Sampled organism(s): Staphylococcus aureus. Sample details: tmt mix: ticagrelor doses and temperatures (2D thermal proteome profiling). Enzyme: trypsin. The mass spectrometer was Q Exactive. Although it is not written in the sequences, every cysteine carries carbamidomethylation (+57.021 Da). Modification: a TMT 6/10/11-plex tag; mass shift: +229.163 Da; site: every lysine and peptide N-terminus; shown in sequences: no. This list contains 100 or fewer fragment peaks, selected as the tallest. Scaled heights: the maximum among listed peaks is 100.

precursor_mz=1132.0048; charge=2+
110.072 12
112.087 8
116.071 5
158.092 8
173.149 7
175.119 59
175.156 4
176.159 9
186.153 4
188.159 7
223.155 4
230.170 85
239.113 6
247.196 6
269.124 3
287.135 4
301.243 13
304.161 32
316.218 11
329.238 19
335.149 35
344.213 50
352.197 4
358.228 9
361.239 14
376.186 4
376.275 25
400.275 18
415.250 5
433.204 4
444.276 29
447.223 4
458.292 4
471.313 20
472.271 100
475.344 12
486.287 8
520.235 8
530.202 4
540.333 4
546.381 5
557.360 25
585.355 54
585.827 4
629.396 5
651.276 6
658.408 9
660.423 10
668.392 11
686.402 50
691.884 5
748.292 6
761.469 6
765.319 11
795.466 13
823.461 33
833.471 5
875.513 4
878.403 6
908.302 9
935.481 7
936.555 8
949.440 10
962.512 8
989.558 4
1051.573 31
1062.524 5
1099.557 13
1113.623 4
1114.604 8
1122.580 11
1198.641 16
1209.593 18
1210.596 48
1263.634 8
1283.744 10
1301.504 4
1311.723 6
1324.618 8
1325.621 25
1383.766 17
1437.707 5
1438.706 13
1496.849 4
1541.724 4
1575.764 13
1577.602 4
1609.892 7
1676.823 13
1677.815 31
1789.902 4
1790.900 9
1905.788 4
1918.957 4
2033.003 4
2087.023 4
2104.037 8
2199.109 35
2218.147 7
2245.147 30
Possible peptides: {"QGATVFEFTAGW[Dioxidation]CPDCR": "probable"}
Modifications: dioxidation on W12
Theoretical neutral mass: 2262.0037 Da
Error: -3.8 ppm
Matched intensity: 23%
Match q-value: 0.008
Interpreted peaks: {"112.087": "Imm-R-17", "158.092": "y1-17", "175.119": "y1", "230.170": "whole tag", "335.149": "y2", "358.228": "b1", "415.250": "b2", "458.292": "a3", "486.287": "b3", "530.202": "y4-17", "658.408": "a5", "668.392": "b5-18", "686.402": "b5", "833.471": "b6", "908.302": "y6-17", "962.512": "b7", "1301.504": "y10", "1577.602": "y12", "1905.788": "y16"}